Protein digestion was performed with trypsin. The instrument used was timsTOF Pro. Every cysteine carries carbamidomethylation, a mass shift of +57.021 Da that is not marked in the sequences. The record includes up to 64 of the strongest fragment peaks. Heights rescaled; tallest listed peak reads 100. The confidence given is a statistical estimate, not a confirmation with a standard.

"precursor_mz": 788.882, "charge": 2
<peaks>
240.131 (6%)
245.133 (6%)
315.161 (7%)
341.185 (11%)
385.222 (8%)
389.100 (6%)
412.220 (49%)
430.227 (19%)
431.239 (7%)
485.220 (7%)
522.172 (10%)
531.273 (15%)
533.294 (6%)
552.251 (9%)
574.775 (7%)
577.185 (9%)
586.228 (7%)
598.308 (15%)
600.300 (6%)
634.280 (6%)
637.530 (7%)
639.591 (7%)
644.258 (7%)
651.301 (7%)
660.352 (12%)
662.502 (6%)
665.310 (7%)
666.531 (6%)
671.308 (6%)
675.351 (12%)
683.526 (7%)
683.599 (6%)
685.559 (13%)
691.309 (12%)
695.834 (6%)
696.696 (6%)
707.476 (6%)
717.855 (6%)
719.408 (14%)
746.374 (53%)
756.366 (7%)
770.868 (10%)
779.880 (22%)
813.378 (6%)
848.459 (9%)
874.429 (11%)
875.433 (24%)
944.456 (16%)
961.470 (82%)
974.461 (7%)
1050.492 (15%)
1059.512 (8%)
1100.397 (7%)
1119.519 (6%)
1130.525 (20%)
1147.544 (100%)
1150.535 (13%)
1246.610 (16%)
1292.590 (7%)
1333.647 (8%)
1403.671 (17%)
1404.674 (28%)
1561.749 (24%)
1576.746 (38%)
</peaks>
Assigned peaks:
746.374	y_6
874.429	y_7 +Q
961.470	y_8 +S
1147.544	y_9 +W
1246.610	y_10 +V
1333.647	y_11 +S
1404.674	y_12 +A
430.227	b_5
1130.525	y_9-NH3
412.220	b_5-H2O
813.378	b_8-H2O
779.880	prec-H2O^2
Candidate: TAASVWSQSQLENR
Conf.: near certain
Competing matches: nothing close
Explained intensity: 45%
Bonds covered: 7 of 13
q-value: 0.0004
Stretches of unproven order: T1-A2, S9-R14